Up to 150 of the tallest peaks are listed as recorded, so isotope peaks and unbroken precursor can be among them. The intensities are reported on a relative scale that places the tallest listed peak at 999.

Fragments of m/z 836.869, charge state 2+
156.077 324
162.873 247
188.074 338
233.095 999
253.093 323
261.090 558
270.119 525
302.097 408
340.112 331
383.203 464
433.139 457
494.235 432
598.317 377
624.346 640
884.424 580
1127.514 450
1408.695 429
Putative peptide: MEGDLNEMEIQLNH (prob. 99%)
Modifications: none; Molecular formula: C68H109N19O26S2; Backbone bonds with an ion: 8 of 13; Precursor neutral mass: 1671.723 Da; Cleavage: one end was not made by the enzyme
Peak assignments: 156.077 [y1], 270.119 [y2], 383.203 [y3], 624.346 [y5], 884.424 [y7], 1127.514 [y9], 261.090 [b2], 433.139 [b4], 253.093 [y2-NH3], 494.235 [y4-NH3], 233.095 [a2], 302.097 [internal-EGD]

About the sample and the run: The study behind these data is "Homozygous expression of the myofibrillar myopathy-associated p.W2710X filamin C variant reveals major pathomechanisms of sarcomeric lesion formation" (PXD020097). Taxonomy: Mus musculus. Recorded for this sample: material: soleus muscle fiber sarcoplasm, laser-microdissected; extract: tryptic digest. Enzyme used for proteolysis: trypsin. The mass spectrometer was Q Exactive.